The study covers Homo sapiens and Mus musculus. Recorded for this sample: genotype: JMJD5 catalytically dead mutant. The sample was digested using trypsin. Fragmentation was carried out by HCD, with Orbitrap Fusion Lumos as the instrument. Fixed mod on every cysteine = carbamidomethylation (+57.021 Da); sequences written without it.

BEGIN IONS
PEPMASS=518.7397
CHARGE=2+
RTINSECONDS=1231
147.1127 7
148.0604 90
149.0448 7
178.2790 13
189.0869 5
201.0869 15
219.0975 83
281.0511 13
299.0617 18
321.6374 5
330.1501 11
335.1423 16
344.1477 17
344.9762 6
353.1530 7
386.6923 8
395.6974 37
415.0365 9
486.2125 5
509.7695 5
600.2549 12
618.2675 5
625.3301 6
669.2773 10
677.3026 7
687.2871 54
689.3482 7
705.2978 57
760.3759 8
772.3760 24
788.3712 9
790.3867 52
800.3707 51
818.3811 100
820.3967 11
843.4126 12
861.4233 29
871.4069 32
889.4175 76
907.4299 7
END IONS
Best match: ESMRNSLAE - 99%
Theoretical neutral mass: 1035.4655 Da
Error: -0.6 ppm
Source protein: TRIO and F-actin-binding protein (TRIOBP, Q9H2D6)
Residues: 2357-2365
Taxon: Homo sapiens
Matched peaks:
m/z 148.0604: y(1)
m/z 189.0869: a(2)
m/z 201.0869: y(2)-H2O
m/z 219.0975: y(2)
m/z 344.1477: b(6)-H2O++
m/z 353.1530: b(6)++
m/z 486.2125: b(4)-H2O
m/z 600.2549: b(5)-H2O
m/z 618.2675: b(5)
m/z 677.3026: a(6)
m/z 687.2871: b(6)-H2O
m/z 705.2978: b(6)
m/z 790.3867: a(7)
m/z 800.3707: b(7)-H2O
m/z 818.3811: b(7)
m/z 820.3967: y(7)
m/z 861.4233: a(8)
m/z 871.4069: b(8)-H2O
m/z 889.4175: b(8)
m/z 907.4299: y(8)